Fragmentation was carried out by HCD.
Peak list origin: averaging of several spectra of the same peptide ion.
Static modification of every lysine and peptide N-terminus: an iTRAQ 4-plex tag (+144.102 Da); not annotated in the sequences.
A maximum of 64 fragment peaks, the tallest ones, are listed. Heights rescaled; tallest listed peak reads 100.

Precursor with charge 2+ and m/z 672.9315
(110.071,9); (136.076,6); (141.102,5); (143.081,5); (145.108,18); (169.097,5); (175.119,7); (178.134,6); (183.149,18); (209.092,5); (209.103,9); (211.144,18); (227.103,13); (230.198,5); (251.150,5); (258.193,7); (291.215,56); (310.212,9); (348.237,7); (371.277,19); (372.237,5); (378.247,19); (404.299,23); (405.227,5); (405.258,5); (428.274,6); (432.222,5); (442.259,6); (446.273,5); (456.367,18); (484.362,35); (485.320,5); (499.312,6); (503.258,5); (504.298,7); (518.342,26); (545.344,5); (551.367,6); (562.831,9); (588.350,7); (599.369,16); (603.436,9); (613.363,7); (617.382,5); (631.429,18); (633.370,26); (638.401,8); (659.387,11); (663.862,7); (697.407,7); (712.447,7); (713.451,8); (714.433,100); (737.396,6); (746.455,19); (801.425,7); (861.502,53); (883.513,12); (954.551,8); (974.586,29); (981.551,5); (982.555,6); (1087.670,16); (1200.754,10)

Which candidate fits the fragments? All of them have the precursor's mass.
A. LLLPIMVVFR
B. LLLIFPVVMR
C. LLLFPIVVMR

It is C, LLLFPIVVMR. Matching b and y ions: 7 for A, 9 for B and 12 for C.

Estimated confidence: high, 99%
Explained peaks:
ion	m/z
whole tag	145.108
y1	175.119
a1	230.198
b1	258.193
int. PIV	310.212
b2	371.277
y3	405.227
a3	456.367
b3	484.362
y4	504.298
a4	603.436
y5	617.382
b4	631.429
y6-NH3	697.407
y6	714.433
y7	861.502
y8	974.586
y9	1087.670